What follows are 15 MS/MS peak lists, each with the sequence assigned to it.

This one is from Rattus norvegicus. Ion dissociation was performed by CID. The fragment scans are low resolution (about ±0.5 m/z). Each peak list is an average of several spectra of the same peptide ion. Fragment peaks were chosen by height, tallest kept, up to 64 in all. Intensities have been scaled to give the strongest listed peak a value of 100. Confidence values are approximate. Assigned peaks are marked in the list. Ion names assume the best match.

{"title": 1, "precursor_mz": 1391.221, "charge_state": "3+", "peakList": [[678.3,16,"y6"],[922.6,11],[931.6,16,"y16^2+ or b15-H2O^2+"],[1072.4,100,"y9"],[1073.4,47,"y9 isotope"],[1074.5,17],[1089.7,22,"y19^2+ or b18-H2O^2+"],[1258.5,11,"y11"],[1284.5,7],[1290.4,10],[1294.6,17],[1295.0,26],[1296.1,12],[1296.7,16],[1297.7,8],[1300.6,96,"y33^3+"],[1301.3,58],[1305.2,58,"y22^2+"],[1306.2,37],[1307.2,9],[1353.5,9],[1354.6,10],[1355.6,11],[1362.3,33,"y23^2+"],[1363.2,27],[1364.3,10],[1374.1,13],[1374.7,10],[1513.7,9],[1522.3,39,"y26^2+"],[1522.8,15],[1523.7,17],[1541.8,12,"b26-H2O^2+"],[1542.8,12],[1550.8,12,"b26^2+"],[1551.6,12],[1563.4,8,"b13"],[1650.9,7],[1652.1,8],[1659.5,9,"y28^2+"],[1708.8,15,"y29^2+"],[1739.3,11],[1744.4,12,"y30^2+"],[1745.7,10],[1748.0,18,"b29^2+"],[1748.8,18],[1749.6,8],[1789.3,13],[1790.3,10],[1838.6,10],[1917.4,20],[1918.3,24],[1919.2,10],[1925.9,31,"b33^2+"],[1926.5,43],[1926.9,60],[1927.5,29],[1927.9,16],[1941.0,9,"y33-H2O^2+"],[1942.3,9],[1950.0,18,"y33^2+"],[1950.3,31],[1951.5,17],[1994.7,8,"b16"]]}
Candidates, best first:
1) C(cam)IPQWAVC(cam)NGFDDC(cam)RDNSDEQGC(cam)ESVPC(cam)HPSGDFR: 90%
Elemental formula: C169H247N53O62S5

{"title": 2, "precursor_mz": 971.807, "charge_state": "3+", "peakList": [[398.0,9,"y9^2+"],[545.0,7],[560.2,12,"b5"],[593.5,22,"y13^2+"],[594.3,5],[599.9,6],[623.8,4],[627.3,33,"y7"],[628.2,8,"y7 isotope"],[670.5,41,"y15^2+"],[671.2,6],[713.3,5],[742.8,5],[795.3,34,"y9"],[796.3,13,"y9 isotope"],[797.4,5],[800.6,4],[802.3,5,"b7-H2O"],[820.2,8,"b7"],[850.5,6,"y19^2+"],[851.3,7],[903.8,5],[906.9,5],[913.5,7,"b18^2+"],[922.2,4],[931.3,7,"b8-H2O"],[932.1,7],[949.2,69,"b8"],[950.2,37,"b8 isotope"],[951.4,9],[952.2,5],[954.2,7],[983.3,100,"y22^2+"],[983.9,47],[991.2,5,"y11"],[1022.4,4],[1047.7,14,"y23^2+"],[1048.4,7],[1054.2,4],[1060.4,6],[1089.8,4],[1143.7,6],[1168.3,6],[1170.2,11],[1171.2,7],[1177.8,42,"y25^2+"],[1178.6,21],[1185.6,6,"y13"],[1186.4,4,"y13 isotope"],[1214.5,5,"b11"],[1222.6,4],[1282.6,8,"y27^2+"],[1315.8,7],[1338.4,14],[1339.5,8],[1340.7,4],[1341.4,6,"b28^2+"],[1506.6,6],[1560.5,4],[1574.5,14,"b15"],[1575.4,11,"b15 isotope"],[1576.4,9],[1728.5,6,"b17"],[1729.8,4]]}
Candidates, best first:
1) EGYPLPYEPPATDGSPGPPPVPAPGPGSGR: 90%
Elemental formula: C132H193N33O42

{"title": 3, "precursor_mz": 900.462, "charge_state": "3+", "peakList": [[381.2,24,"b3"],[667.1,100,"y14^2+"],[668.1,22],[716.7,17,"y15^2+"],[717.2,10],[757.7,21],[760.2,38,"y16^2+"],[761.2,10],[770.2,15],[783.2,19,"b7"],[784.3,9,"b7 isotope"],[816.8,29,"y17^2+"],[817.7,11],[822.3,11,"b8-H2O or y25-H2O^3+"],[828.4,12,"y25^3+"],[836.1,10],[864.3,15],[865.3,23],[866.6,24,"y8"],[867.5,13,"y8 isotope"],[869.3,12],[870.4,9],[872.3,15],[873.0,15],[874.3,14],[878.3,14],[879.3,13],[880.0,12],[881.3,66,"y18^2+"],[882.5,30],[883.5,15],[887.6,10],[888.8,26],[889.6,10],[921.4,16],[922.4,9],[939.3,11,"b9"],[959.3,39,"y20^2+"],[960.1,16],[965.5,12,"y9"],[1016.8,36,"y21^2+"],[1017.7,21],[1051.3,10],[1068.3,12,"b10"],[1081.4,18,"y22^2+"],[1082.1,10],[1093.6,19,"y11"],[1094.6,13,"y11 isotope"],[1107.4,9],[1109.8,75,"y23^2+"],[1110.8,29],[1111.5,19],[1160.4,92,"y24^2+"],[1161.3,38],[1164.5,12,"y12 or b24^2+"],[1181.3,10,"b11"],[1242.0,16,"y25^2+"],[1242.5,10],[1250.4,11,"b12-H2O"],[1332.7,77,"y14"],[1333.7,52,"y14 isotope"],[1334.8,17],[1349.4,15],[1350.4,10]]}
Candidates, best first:
1) C(cam)GYTGEDGVEISVPAAGAVHLATALLK: 99%
Elemental formula: C118H191N31O39S

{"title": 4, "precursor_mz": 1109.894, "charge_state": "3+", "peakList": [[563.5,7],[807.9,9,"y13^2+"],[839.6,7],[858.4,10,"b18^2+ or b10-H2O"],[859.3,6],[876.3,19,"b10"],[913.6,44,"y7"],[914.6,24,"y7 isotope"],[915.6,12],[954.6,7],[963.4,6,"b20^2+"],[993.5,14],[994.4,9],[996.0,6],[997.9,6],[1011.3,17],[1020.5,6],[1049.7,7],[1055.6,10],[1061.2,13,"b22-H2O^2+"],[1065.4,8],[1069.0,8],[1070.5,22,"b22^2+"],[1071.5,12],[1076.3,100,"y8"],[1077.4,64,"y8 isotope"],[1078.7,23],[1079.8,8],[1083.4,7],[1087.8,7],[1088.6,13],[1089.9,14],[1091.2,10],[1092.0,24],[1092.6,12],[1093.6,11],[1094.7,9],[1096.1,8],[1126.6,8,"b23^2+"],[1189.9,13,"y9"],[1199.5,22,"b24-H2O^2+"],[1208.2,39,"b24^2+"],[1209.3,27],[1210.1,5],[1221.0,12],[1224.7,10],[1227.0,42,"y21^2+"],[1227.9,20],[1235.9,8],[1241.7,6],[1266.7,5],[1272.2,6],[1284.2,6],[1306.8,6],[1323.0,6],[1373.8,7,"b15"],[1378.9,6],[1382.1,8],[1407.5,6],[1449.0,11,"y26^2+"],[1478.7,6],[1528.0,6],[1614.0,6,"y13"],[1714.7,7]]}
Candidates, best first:
1) AAM(ox)AAAQSGTPGPVFVELPLDVLYPYFMVEK: 90%
Elemental formula: C155H235N33O44S2

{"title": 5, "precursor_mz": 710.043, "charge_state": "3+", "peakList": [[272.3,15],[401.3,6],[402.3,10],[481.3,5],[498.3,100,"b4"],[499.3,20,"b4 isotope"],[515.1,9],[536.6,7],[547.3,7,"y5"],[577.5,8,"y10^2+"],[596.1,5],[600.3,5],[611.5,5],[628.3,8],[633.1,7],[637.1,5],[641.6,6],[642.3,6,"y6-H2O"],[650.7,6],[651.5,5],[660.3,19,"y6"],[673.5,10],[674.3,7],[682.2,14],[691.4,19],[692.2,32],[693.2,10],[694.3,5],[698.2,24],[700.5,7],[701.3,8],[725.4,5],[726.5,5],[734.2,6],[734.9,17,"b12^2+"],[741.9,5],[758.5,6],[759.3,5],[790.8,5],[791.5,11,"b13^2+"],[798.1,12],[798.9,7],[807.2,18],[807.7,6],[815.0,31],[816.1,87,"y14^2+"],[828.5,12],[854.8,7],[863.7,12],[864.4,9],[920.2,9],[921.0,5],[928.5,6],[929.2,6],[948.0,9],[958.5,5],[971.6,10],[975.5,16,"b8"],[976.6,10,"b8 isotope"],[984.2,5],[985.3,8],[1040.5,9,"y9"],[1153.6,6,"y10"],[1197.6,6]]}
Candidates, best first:
1) E(pyro)TERNYSLIDKHLTLSAR: 90%
Elemental formula: C92H150N28O30

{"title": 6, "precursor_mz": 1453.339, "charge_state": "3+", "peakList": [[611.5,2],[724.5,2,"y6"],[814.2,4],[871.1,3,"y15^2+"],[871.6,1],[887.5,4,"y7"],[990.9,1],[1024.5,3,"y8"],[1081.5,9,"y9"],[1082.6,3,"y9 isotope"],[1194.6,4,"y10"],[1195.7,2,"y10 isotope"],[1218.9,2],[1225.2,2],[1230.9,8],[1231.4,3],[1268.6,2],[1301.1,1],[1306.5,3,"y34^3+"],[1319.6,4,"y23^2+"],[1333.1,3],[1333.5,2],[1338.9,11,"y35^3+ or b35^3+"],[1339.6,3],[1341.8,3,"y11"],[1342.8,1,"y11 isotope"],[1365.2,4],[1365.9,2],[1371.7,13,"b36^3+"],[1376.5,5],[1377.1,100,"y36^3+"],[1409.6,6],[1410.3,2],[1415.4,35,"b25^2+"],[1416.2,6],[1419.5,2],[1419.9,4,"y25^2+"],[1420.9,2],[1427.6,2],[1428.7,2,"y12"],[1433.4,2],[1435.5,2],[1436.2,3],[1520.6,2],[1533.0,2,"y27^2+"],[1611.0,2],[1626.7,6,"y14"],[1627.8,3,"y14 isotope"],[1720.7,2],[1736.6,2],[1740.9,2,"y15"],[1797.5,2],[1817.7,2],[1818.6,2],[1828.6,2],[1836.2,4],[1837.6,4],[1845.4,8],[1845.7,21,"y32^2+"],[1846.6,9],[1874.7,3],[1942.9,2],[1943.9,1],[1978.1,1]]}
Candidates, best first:
1) DDNPNLPPFQRPEAEAMCTSFQENPTSFLGHYLHEVAR: 90%
Elemental formula: C191H281N53O61S2

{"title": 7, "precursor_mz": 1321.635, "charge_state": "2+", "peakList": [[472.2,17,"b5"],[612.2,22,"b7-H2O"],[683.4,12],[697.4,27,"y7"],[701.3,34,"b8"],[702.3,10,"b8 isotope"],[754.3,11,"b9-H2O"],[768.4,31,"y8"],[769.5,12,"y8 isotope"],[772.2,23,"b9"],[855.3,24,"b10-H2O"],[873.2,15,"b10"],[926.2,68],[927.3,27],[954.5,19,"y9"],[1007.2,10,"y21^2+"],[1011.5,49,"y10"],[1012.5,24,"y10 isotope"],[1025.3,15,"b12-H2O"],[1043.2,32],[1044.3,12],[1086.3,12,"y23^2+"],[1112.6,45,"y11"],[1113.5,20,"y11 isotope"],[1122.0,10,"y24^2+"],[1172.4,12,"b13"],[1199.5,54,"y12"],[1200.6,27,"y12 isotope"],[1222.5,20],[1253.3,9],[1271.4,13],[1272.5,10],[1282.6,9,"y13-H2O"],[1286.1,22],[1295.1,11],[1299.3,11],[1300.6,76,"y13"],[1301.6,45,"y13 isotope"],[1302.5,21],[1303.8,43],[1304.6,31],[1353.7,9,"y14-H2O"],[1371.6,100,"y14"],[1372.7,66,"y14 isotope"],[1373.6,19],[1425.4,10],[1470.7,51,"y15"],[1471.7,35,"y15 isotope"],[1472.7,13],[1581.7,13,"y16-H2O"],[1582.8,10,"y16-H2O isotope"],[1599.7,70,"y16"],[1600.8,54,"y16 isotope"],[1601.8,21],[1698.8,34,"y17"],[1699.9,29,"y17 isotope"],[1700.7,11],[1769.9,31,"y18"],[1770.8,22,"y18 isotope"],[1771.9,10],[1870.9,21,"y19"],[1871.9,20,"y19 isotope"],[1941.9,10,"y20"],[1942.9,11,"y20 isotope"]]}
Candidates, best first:
1) C(pyrocam)SGIASAAATAVEVATSTGWAGHVAGTR: 99%

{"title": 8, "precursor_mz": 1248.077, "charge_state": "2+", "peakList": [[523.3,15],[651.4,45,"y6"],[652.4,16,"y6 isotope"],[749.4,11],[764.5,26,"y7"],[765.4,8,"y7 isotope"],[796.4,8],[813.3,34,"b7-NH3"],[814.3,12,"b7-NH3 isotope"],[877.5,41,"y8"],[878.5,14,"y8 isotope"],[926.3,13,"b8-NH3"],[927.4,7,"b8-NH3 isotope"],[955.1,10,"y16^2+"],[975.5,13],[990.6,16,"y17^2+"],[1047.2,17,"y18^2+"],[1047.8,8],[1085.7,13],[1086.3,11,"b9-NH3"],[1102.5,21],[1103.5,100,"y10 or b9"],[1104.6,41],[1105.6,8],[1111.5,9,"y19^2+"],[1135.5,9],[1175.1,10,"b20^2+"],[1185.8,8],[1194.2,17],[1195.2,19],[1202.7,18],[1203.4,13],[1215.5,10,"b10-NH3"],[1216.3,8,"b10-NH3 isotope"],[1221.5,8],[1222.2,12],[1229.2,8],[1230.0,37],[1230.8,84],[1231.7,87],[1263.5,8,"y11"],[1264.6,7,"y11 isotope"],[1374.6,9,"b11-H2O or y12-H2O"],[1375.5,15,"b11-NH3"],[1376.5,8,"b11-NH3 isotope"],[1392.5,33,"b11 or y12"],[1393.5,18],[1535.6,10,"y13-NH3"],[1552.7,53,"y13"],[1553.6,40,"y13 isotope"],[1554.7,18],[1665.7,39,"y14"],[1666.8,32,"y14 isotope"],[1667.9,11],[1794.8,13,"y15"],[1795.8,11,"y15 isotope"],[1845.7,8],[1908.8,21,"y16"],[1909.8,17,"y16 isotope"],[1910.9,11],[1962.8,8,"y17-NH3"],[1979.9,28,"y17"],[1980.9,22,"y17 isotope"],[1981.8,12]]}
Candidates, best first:
1) C(cam)NQIANELC(cam)EC(cam)PELLGSGFRK: 99%
Elemental formula: C103H167N31O35S3

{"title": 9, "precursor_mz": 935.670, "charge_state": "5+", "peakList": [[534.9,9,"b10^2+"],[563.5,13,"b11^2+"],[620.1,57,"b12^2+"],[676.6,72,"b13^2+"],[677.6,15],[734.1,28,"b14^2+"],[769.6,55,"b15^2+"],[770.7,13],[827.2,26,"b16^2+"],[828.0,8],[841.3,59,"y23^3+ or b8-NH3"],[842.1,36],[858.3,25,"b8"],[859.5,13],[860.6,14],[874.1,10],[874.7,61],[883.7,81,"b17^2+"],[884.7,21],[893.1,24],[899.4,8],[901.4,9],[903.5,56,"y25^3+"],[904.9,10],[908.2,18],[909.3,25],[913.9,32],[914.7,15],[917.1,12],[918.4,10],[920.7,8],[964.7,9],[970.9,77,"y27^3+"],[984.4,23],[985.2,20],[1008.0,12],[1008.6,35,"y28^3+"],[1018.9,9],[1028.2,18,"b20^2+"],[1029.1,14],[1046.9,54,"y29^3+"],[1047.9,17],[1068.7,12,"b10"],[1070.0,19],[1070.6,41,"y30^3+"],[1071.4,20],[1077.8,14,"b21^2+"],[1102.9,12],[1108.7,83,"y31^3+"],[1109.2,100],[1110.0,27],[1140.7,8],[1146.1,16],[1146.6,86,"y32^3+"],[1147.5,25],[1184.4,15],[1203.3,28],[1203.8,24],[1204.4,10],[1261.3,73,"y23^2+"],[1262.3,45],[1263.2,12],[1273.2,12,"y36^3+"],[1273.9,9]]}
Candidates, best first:
1) GHHVAQLDPLGILDADLDSSVPADIISSTDKLGFYGLHESDLDK: 90%
Elemental formula: C206H321N53O71

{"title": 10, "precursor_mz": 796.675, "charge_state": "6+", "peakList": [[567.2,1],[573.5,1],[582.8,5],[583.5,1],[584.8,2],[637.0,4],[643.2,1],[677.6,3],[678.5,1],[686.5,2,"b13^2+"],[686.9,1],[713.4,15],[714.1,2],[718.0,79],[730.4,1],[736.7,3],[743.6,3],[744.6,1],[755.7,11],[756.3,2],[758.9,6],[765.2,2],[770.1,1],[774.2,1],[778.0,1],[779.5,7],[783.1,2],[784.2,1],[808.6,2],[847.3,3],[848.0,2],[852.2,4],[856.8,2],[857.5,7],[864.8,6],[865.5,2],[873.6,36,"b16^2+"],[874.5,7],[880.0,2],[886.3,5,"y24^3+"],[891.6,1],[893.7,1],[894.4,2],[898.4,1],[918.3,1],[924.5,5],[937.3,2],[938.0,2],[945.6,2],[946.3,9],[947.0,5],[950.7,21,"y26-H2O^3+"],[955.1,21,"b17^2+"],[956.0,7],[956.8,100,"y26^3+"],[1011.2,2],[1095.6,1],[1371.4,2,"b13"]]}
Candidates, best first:
1) DGPMC(cam)MHDNQGGAPNYYPNSFSAPEQQGSALEHHSQC(cam)SADVKR: 90%
Elemental formula: C197H292N62O70S4

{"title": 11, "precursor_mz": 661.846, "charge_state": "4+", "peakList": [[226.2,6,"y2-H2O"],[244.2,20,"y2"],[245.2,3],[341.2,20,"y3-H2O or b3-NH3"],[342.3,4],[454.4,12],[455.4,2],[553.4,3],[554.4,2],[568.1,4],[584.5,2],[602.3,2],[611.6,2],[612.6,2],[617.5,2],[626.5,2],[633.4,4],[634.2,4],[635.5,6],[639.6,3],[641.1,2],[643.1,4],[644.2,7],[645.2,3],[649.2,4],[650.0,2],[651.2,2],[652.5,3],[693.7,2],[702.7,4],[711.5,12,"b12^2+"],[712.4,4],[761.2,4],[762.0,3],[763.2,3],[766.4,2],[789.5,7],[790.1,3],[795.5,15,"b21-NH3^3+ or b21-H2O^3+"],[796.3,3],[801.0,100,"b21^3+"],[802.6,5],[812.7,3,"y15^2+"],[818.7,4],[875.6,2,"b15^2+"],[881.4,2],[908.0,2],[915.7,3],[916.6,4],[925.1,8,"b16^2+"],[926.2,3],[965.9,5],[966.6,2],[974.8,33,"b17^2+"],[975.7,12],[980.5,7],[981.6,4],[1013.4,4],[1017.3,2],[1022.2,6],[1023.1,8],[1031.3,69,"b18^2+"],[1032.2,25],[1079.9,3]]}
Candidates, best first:
1) DNKESYHFLSTVVDNVVLPKDPK: 99%
Elemental formula: C119H186N30O38

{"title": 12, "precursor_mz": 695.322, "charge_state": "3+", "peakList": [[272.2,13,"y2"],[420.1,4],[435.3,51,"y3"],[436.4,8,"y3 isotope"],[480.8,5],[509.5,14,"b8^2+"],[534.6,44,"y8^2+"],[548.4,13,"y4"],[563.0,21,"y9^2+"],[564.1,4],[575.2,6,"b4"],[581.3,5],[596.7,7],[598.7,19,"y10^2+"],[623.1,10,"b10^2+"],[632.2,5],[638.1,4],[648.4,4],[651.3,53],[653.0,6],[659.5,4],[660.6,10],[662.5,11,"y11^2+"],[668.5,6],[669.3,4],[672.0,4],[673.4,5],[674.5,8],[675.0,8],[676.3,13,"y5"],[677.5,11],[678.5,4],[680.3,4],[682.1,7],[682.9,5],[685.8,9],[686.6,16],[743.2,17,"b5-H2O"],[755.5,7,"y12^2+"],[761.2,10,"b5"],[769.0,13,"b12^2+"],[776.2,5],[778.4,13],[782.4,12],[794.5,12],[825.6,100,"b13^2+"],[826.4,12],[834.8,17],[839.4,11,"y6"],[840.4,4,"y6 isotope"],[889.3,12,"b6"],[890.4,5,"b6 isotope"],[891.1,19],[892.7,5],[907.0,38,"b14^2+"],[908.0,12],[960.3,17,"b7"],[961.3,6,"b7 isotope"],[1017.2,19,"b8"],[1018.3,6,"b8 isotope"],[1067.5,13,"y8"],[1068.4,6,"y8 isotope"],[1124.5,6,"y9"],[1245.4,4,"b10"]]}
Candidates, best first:
1) C(cam)LDWWQAGPMYQIYPR: 99%
Elemental formula: C97H134N24O24S2

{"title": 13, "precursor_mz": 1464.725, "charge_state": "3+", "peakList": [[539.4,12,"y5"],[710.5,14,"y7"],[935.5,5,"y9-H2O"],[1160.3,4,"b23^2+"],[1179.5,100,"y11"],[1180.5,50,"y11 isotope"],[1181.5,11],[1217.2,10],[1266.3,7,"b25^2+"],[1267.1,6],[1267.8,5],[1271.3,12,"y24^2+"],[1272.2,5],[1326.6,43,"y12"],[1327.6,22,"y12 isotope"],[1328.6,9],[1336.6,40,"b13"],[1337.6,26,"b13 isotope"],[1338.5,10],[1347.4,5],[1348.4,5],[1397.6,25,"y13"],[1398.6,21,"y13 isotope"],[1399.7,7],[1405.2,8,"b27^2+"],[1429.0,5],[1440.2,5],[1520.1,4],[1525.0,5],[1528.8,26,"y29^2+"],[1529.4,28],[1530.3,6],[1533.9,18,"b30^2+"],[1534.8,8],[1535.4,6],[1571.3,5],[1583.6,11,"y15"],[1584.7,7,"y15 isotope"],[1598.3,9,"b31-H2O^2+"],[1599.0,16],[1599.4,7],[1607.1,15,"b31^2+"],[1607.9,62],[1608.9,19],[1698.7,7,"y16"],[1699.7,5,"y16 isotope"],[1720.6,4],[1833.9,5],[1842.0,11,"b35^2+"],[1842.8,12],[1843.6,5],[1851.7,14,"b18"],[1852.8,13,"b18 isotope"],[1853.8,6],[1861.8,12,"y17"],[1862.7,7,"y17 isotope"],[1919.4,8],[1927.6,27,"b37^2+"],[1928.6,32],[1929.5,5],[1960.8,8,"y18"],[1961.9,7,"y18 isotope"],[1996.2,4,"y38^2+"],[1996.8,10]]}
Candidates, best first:
1) GAC(cam)LPVQGFGHLVPSSEDPTVLGIVYDSVAFPEQDGNPPGLR: 90%
Elemental formula: C196H299N51O62S

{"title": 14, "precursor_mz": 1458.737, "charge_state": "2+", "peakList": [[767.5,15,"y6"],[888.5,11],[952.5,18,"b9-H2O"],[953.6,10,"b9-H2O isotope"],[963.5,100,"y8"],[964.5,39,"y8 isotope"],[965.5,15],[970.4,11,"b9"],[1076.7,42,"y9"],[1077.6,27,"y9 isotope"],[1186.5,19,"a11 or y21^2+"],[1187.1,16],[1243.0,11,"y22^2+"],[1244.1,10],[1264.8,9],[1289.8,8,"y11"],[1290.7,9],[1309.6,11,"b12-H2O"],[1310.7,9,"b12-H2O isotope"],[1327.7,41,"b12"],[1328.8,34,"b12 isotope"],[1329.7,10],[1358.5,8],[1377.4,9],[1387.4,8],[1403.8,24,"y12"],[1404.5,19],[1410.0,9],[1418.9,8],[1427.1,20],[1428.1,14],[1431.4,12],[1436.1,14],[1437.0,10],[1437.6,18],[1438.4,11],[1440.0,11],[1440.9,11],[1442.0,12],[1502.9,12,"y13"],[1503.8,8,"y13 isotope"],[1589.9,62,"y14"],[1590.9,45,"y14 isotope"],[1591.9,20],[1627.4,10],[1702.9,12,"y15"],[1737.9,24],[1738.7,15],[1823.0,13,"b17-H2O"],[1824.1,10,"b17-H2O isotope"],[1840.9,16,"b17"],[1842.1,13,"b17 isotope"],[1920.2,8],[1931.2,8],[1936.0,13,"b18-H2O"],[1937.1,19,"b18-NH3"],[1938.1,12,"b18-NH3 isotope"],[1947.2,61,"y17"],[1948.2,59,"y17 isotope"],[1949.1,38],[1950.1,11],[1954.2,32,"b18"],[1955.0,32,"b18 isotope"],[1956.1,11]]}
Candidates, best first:
1) FDGILGM(ox)GYPFISVNNVLPVFDNLMK: 90%
Elemental formula: C136H206N30O37S2

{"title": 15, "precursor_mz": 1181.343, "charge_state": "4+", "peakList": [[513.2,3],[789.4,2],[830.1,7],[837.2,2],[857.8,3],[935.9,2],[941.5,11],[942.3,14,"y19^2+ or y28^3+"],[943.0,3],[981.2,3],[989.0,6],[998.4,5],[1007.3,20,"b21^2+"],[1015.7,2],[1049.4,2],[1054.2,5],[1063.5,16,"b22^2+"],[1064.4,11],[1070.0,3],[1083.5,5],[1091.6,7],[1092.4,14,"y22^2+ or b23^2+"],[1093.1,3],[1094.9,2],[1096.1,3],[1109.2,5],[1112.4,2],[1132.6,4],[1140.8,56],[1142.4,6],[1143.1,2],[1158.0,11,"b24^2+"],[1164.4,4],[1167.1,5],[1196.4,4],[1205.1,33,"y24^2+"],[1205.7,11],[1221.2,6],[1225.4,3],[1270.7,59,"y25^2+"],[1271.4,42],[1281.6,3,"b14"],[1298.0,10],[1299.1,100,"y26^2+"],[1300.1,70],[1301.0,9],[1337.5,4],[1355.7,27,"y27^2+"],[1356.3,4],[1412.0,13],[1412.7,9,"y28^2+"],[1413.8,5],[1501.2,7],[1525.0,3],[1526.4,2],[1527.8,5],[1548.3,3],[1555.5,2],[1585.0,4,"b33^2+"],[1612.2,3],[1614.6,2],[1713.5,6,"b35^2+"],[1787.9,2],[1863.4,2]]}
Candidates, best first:
1) EATPLSSSGPPAADLMSSSLLIGMQPSTLVASAEQEVSGHAAVTTPTK: 90%
Elemental formula: C201H333N53O73S2